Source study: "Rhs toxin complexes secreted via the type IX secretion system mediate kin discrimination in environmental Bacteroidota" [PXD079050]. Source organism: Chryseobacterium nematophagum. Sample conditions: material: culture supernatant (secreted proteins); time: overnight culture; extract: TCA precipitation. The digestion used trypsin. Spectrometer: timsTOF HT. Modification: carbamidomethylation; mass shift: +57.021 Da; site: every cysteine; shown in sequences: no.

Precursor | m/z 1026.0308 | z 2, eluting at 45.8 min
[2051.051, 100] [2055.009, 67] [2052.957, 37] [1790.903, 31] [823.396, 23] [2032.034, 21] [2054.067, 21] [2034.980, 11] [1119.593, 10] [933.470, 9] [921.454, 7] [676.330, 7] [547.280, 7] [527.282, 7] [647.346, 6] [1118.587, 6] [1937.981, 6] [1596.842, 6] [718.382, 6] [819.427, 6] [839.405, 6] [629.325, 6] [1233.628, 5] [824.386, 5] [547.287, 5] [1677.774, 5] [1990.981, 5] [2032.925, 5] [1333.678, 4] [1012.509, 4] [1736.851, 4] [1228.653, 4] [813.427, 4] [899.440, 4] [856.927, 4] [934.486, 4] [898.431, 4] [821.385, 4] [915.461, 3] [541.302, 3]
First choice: IFIN[+0.9840]GTATNPVVFEGTQNK
Est. probability: 0.95
Modifications: deamidation on N4
Molecular formula: C92H143N23O30
Theoretical neutral mass: 2050.0371 Da
Mass error: +4.8 ppm
Explained intensity: 49%
Residues whose order the peaks leave open: F2-I3, N4-T6, P10-V12, G15-Q17, N18-K19
Assignments: 2051.051 (prec+), 1790.903 (b17+), 823.396 (y7+), 933.470 (b9+), 676.330 (y6+), 547.280 (y5+), 647.346 (b6+), 1118.587 (y10+), 1937.981 (y18+), 718.382 (b7+), 819.427 (b8+), 839.405 (y16++), 629.325 (b6-H2O+), 1333.678 (y12+), 1012.509 (b10-H2O+), 1228.653 (b12+), 915.461 (b9-H2O+)